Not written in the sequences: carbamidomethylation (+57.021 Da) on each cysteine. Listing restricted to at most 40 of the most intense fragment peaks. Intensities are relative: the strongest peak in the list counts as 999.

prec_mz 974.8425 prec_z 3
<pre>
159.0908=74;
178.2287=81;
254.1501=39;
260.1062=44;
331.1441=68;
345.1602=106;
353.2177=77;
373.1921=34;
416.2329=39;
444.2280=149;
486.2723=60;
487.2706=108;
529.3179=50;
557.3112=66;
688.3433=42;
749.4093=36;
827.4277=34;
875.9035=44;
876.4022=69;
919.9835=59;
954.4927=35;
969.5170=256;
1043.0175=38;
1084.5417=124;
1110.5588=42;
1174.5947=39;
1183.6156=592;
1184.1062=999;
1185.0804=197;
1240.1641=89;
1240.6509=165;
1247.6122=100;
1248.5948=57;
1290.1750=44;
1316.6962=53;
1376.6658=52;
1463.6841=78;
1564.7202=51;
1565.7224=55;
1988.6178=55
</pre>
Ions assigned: 1183.62 y21++, 969.52 b9, 444.23 b4, 1084.54 b10, 345.16 b3, 331.14 internal ACV, 557.31 b5, 919.98 y16++, 1316.70 y11, 529.32 a5, 416.23 a4, 1174.59 y21-H2O++, 1043.02 y18++, 954.49 y8, 373.19 internal CVL
Peptide candidates:
#1 IACVLPALMDGIQSHPHKPFYTIGEK 90%
Modifications: only the fixed ones
Formula: C133H208N34O36S2
Precursor mass error: +4.3 ppm
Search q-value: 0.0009
Observed mass: 2921.506 Da
Residues whose order the peaks leave open: I1-C3, P6-L8, G11-H15, P16-K18, P19-K26

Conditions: Digestion of the proteins employed trypsin. Setup: Orbitrap Fusion Lumos, HCD.